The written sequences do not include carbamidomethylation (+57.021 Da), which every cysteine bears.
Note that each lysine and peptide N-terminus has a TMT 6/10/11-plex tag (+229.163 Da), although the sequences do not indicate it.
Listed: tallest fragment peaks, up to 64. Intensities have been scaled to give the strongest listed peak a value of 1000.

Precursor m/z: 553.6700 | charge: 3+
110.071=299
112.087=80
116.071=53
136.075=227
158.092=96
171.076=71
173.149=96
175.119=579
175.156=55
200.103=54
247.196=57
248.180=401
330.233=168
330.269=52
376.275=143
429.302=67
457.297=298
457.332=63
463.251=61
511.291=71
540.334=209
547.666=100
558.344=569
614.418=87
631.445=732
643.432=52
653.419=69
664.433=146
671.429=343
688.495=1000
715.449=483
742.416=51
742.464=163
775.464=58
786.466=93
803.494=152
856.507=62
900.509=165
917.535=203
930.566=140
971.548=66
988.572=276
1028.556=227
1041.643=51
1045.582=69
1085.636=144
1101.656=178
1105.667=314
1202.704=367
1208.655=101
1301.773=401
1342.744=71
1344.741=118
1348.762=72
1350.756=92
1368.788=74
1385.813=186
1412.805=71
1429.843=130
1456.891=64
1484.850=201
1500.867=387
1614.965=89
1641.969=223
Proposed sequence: QVTLANGDKVR [99%]
Modified residues: only the fixed ones
Molecular formula: C66[13C]8H129N19[15N]2O21
Matched intensity: 52%
Bonds covered: 9 of 10
Measured neutral mass: 1657.988 Da
Interpreted peaks: 175.119: y(1), 631.445: y(3), 803.494: y(5), 917.535: y(6), 988.572: y(7), 1101.656: y(8), 1202.704: y(9), 1301.773: y(10), 457.297: b(2), 558.344: b(3), 671.429: b(4), 742.464: b(5), 856.507: b(6), 1028.556: b(8), 1385.813: b(9), 158.092: y(1)-NH3, 614.418: y(3)-NH3, 786.466: y(5)-NH3, 900.509: y(6)-NH3, 971.548: y(7)-NH3, 540.334: b(3)-H2O, 653.419: b(4)-H2O, 1368.788: b(9)-NH3, 330.233: a(1), 429.302: a(2), 643.432: a(4), 547.666: parent-H2O 3+, 457.332: internal KV, 112.087: Imm-R-NH3

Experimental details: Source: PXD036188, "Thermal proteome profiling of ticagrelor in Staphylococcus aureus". Taxonomy: Staphylococcus aureus. Two-dimensional thermal proteome profiling (temperature and ticagrelor concentration) was used to find proteins whose stability or abundance changes when Staphylococcus aureus lysate or live cells are exposed to the antiplatelet drug ticagrelor. This was part of a study of drug combinations in Gram-positive bacteria, where ticagrelor synergised with cationic antibiotics. Experimental condition: tmt mix: ticagrelor doses and temperatures (2D thermal proteome profiling). Peptides were generated by digestion with trypsin. Which instrument? Q Exactive.